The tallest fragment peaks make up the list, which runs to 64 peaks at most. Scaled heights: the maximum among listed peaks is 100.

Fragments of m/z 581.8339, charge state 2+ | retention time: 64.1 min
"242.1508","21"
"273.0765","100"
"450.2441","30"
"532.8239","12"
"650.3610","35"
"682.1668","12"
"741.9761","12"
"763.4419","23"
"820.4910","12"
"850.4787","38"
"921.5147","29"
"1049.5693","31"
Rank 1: LGAASLK(+72.02)FGAR
Est. probability: 90%
Mass error: +2.3 ppm | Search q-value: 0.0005 | Protein's organism: Homo sapiens | Precursor neutral mass: 1161.653 Da | Order not shown by the fragments: G2-A3, F8-R11
Fragment assignments:
242.1508 b3
450.2441 y4
650.3610 y5
763.4419 y6
850.4787 y7
921.5147 y8
1049.5693 y10

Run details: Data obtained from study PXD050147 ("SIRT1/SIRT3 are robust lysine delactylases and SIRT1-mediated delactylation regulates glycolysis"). In terms of species, the sample is from Homo sapiens. Conditions of this sample: strain: HepG2; material: cells; health: hepatoblastoma; genotype: SIRT1 knockout; extract: lysine lactylation peptide enrichment (pan anti-Kla). The peptides come from proteins digested with trypsin. Instrument = Q Exactive HF; fragmentation = HCD.